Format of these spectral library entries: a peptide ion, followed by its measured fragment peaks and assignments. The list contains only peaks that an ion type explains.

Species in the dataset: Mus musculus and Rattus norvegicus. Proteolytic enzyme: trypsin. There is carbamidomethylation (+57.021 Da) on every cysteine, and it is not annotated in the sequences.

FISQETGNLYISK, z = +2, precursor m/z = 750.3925
(101.071, 5) <immonium Q>
(102.055, 3) <immonium E>
(120.081, 58) <immonium F>
(129.102, 13) <y1-H2O>
(130.087, 4) <y1-NH3>
(136.075, 9) <immonium Y>
(147.113, 10) <y1>
(173.128, 4) <int. IS-CO>
(201.122, 5) <int. IS>
(216.098, 24) <int. SQ>
(216.134, 5) <y2-H2O>
(233.165, 100) <a2>
(234.144, 23) <y2>
(261.160, 29) <b2>
(285.156, 4) <int. GNL>
(345.140, 9) <int. SQE>
(347.228, 12) <y3>
(348.192, 5) <b3>
(458.237, 4) <b4-H2O>
(510.291, 16) <y4>
(623.381, 4) <y5>
(794.440, 15) <y7>
(895.484, 21) <y8>
(1006.516, 8) <y9-H2O>
(1024.531, 27) <y9>
(1221.615, 4) <y11-H2O>
(1222.604, 4) <y11-NH3>
(1239.617, 27) <y11>
Assignment confidence: 0.99